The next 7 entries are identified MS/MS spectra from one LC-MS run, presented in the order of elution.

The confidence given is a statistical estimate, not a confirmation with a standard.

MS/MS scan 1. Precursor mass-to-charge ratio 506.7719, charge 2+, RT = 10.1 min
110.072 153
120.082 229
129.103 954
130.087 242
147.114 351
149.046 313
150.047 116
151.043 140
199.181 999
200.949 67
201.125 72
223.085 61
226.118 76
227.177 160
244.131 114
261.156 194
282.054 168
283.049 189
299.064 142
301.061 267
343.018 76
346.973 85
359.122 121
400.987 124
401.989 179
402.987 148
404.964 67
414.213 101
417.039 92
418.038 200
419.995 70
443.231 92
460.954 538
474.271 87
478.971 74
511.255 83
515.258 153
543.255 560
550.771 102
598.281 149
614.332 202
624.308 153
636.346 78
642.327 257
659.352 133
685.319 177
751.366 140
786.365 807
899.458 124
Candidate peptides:
1. IITSSSYNK 99%
Marked peaks:
110.072 153 unknown
120.082 229 unknown
129.103 954 y(1)-H2O
130.087 242 y(1)-NH3
147.114 351 y(1)
149.046 313 unknown
150.047 116 unknown
151.043 140 unknown
199.181 999 a(2)
200.949 67 unknown
201.125 72 unknown
223.085 61 unknown
226.118 76 unknown
227.177 160 b(2)
244.131 114 y(2)-NH3
261.156 194 y(2)
282.054 168 unknown
283.049 189 unknown
299.064 142 unknown
301.061 267 unknown
343.018 76 unknown
346.973 85 unknown
359.122 121 unknown
400.987 124 unknown
401.989 179 unknown
402.987 148 unknown
404.964 67 unknown
414.213 101 unknown
417.039 92 unknown
418.038 200 unknown
419.995 70 unknown
443.231 92 unknown
460.954 538 unknown
474.271 87 unknown
478.971 74 unknown
511.255 83 y(4)
515.258 153 unknown
543.255 560 unknown
550.771 102 unknown
598.281 149 y(5)
614.332 202 unknown
624.308 153 unknown
636.346 78 unknown
642.327 257 unknown
659.352 133 unknown
685.319 177 y(6)
751.366 140 unknown
786.365 807 y(7)
899.458 124 y(8)

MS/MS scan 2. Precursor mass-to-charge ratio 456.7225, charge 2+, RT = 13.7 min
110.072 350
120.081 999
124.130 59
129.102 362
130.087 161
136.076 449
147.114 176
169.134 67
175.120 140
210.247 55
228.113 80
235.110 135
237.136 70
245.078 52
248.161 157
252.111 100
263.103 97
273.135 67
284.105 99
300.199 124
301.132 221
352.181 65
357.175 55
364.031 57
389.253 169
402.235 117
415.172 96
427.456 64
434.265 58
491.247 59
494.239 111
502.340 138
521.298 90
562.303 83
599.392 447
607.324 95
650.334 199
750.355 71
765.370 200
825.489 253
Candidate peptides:
1. FDESSVTK 99%
Marked peaks:
110.072 350 unknown
120.081 999 immonium F
124.130 59 unknown
129.102 362 y(1)-H2O
130.087 161 y(1)-NH3
136.076 449 unknown
147.114 176 y(1)
169.134 67 unknown
175.120 140 unknown
210.247 55 unknown
228.113 80 unknown
235.110 135 a(2)
237.136 70 unknown
245.078 52 unknown
248.161 157 y(2)
252.111 100 unknown
263.103 97 b(2)
273.135 67 unknown
284.105 99 unknown
300.199 124 unknown
301.132 221 unknown
352.181 65 unknown
357.175 55 unknown
364.031 57 unknown
389.253 169 unknown
402.235 117 unknown
415.172 96 unknown
427.456 64 unknown
434.265 58 y(4)
491.247 59 unknown
494.239 111 unknown
502.340 138 unknown
521.298 90 y(5)
562.303 83 unknown
599.392 447 unknown
607.324 95 unknown
650.334 199 y(6)
750.355 71 unknown
765.370 200 y(7)
825.489 253 unknown

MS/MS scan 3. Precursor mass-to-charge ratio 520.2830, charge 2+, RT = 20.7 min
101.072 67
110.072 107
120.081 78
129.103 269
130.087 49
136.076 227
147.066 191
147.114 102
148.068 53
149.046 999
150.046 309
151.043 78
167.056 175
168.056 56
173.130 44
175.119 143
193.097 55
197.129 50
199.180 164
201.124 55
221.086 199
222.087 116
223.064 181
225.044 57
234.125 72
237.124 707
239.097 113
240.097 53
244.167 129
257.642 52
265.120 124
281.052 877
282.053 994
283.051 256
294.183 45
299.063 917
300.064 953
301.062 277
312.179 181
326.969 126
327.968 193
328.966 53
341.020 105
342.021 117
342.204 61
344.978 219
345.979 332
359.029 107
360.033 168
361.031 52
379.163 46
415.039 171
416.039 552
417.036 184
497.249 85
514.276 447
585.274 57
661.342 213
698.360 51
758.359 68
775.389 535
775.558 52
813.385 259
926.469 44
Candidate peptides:
1. IIDLSADHR 90%
Marked peaks:
101.072 67 unknown
110.072 107 immonium H
120.081 78 unknown
129.103 269 unknown
130.087 49 unknown
136.076 227 unknown
147.066 191 unknown
147.114 102 unknown
148.068 53 unknown
149.046 999 unknown
150.046 309 unknown
151.043 78 unknown
167.056 175 unknown
168.056 56 unknown
173.130 44 unknown
175.119 143 y(1)
193.097 55 unknown
197.129 50 unknown
199.180 164 a(2)
201.124 55 unknown
221.086 199 unknown
222.087 116 unknown
223.064 181 unknown
225.044 57 unknown
234.125 72 unknown
237.124 707 unknown
239.097 113 unknown
240.097 53 unknown
244.167 129 unknown
257.642 52 unknown
265.120 124 unknown
281.052 877 unknown
282.053 994 unknown
283.051 256 unknown
294.183 45 unknown
299.063 917 unknown
300.064 953 unknown
301.062 277 unknown
312.179 181 y(2)
326.969 126 unknown
327.968 193 unknown
328.966 53 unknown
341.020 105 unknown
342.021 117 unknown
342.204 61 b(3)
344.978 219 unknown
345.979 332 unknown
359.029 107 unknown
360.033 168 unknown
361.031 52 unknown
379.163 46 unknown
415.039 171 unknown
416.039 552 unknown
417.036 184 unknown
497.249 85 unknown
514.276 447 unknown
585.274 57 y(5)
661.342 213 unknown
698.360 51 y(6)
758.359 68 unknown
775.389 535 unknown
775.558 52 unknown
813.385 259 y(7)
926.469 44 y(8)
Likely also present: TYNFPQNR (2+), giving b(2) 265.12, b(3) 379.16, y(4) 514.28, y(5) 661.34, y(6) 775.39

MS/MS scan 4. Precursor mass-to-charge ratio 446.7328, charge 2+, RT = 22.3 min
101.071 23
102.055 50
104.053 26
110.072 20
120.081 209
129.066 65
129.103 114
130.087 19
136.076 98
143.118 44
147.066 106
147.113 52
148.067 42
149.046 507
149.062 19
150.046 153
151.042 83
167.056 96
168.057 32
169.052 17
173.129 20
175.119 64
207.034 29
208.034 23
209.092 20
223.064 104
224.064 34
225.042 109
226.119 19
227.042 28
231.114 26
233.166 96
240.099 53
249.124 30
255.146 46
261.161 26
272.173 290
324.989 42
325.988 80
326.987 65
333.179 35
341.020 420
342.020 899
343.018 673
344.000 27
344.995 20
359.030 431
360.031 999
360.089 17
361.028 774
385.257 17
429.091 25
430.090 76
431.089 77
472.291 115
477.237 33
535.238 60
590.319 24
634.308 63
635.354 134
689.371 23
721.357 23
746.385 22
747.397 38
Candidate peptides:
1. EQYSIPR 90%
Marked peaks:
101.071 23 immonium Q
102.055 50 a(1)
104.053 26 unknown
110.072 20 unknown
120.081 209 unknown
129.066 65 unknown
129.103 114 unknown
130.087 19 unknown
136.076 98 immonium Y
143.118 44 unknown
147.066 106 unknown
147.113 52 unknown
148.067 42 unknown
149.046 507 unknown
149.062 19 unknown
150.046 153 unknown
151.042 83 unknown
167.056 96 unknown
168.057 32 unknown
169.052 17 unknown
173.129 20 unknown
175.119 64 y(1)
207.034 29 unknown
208.034 23 unknown
209.092 20 unknown
223.064 104 unknown
224.064 34 unknown
225.042 109 unknown
226.119 19 unknown
227.042 28 unknown
231.114 26 unknown
233.166 96 unknown
240.099 53 b(2)-H2O
249.124 30 unknown
255.146 46 y(2)-NH3
261.161 26 unknown
272.173 290 y(2)
324.989 42 unknown
325.988 80 unknown
326.987 65 unknown
333.179 35 unknown
341.020 420 unknown
342.020 899 unknown
343.018 673 unknown
344.000 27 unknown
344.995 20 unknown
359.030 431 unknown
360.031 999 unknown
360.089 17 unknown
361.028 774 unknown
385.257 17 y(3)
429.091 25 unknown
430.090 76 unknown
431.089 77 unknown
472.291 115 y(4)
477.237 33 unknown
535.238 60 unknown
590.319 24 unknown
634.308 63 unknown
635.354 134 y(5)
689.371 23 unknown
721.357 23 unknown
746.385 22 y(6)-NH3
747.397 38 unknown

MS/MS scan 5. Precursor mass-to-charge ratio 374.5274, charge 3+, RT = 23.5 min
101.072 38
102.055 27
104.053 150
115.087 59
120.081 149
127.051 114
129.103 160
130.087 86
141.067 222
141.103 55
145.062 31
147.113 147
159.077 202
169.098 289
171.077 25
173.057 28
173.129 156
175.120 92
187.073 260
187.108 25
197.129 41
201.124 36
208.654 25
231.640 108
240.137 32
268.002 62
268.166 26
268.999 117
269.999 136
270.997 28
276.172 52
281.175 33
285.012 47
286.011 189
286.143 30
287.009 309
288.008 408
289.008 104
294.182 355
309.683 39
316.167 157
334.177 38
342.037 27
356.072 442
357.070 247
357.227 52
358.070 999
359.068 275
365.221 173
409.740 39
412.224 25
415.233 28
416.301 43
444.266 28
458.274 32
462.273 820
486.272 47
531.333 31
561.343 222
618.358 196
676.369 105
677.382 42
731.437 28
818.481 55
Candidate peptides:
1. GDMSISDLKR 90%
Marked peaks:
101.072 38 unknown
102.055 27 unknown
104.053 150 immonium M
115.087 59 unknown
120.081 149 unknown
127.051 114 unknown
129.103 160 unknown
130.087 86 unknown
141.067 222 unknown
141.103 55 unknown
145.062 31 a(2)
147.113 147 unknown
159.077 202 unknown
169.098 289 unknown
171.077 25 unknown
173.057 28 b(2)
173.129 156 unknown
175.120 92 y(1)
187.073 260 unknown
187.108 25 unknown
197.129 41 unknown
201.124 36 unknown
208.654 25 y(3)²⁺
231.640 108 unknown
240.137 32 unknown
268.002 62 unknown
268.166 26 unknown
268.999 117 unknown
269.999 136 unknown
270.997 28 unknown
276.172 52 unknown
281.175 33 unknown
285.012 47 unknown
286.011 189 unknown
286.143 30 unknown
287.009 309 unknown
288.008 408 unknown
289.008 104 unknown
294.182 355 unknown
309.683 39 y(5)²⁺
316.167 157 unknown
334.177 38 unknown
342.037 27 unknown
356.072 442 unknown
357.070 247 unknown
357.227 52 unknown
358.070 999 unknown
359.068 275 unknown
365.221 173 unknown
409.740 39 y(7)²⁺
412.224 25 unknown
415.233 28 unknown
416.301 43 y(3)
444.266 28 unknown
458.274 32 unknown
462.273 820 unknown
486.272 47 unknown
531.333 31 y(4)
561.343 222 unknown
618.358 196 y(5)
676.369 105 unknown
677.382 42 unknown
731.437 28 y(6)
818.481 55 y(7)
Likely also present: ADVPAFK (2+), giving y(1) 147.11, b(2) 187.07, b(3) 286.14, y(2) 294.18, y(3) 365.22, y(4) 462.27, y(5) 561.34, y(6) 676.37

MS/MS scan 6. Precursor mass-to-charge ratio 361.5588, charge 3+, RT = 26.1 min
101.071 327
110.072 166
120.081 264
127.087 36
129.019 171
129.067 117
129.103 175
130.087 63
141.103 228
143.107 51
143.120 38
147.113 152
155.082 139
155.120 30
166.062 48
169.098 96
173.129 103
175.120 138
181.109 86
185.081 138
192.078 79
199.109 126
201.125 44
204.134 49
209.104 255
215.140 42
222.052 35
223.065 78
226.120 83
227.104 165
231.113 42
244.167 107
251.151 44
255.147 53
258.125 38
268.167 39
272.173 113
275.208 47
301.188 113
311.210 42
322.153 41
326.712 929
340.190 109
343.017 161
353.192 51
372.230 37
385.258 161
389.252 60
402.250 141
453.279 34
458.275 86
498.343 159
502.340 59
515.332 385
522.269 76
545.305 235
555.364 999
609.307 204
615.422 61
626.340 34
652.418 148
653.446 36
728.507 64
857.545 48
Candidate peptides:
1. GAPELLLNKK 90%
Marked peaks:
101.071 327 a(2)
110.072 166 unknown
120.081 264 unknown
127.087 36 unknown
129.019 171 unknown
129.067 117 b(2)
129.103 175 y(1)-H2O
130.087 63 y(1)-NH3
141.103 228 unknown
143.107 51 unknown
143.120 38 unknown
147.113 152 y(1)
155.082 139 unknown
155.120 30 unknown
166.062 48 unknown
169.098 96 unknown
173.129 103 unknown
175.120 138 unknown
181.109 86 unknown
185.081 138 unknown
192.078 79 unknown
199.109 126 unknown
201.125 44 unknown
204.134 49 unknown
209.104 255 unknown
215.140 42 unknown
222.052 35 unknown
223.065 78 unknown
226.120 83 b(3)
227.104 165 unknown
231.113 42 unknown
244.167 107 unknown
251.151 44 unknown
255.147 53 unknown
258.125 38 unknown
268.167 39 unknown
272.173 113 unknown
275.208 47 y(2)
301.188 113 unknown
311.210 42 unknown
322.153 41 unknown
326.712 929 unknown
340.190 109 unknown
343.017 161 unknown
353.192 51 unknown
372.230 37 y(3)-NH3
385.258 161 unknown
389.252 60 y(3)
402.250 141 unknown
453.279 34 unknown
458.275 86 unknown
498.343 159 unknown
502.340 59 y(4)
515.332 385 unknown
522.269 76 unknown
545.305 235 unknown
555.364 999 unknown
609.307 204 unknown
615.422 61 y(5)
626.340 34 unknown
652.418 148 unknown
653.446 36 unknown
728.507 64 y(6)
857.545 48 y(7)

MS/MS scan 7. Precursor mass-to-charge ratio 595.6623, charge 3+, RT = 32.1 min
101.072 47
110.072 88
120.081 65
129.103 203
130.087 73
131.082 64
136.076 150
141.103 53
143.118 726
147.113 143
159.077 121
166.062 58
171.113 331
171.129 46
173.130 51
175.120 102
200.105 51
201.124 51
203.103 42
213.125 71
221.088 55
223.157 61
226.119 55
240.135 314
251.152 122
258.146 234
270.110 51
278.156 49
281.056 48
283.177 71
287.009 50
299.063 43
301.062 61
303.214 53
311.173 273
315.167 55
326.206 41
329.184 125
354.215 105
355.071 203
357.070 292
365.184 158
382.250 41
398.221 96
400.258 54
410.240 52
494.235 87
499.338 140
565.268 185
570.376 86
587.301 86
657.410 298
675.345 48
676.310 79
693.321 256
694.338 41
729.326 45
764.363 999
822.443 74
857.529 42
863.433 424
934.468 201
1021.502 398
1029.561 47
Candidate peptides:
1. LHFLASSGDSISAPVKR 90%
Marked peaks:
101.072 47 unknown
110.072 88 immonium H
120.081 65 immonium F
129.103 203 unknown
130.087 73 unknown
131.082 64 unknown
136.076 150 unknown
141.103 53 unknown
143.118 726 unknown
147.113 143 unknown
159.077 121 unknown
166.062 58 unknown
171.113 331 unknown
171.129 46 unknown
173.130 51 unknown
175.120 102 y(1)
200.105 51 unknown
201.124 51 unknown
203.103 42 unknown
213.125 71 unknown
221.088 55 unknown
223.157 61 a(2)
226.119 55 unknown
240.135 314 unknown
251.152 122 b(2)
258.146 234 unknown
270.110 51 unknown
278.156 49 unknown
281.056 48 unknown
283.177 71 unknown
287.009 50 unknown
299.063 43 unknown
301.062 61 unknown
303.214 53 y(2)
311.173 273 unknown
315.167 55 unknown
326.206 41 unknown
329.184 125 unknown
354.215 105 unknown
355.071 203 unknown
357.070 292 unknown
365.184 158 unknown
382.250 41 unknown
398.221 96 b(3)
400.258 54 unknown
410.240 52 unknown
494.235 87 unknown
499.338 140 y(4)
565.268 185 unknown
570.376 86 y(5)
587.301 86 unknown
657.410 298 y(6)
675.345 48 unknown
676.310 79 unknown
693.321 256 unknown
694.338 41 unknown
729.326 45 unknown
764.363 999 unknown
822.443 74 unknown
857.529 42 y(8)
863.433 424 unknown
934.468 201 unknown
1021.502 398 unknown
1029.561 47 unknown

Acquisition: This one is from Saccharomyces cerevisiae. Cleavage enzyme: trypsin. Note that fragmentation was by HCD.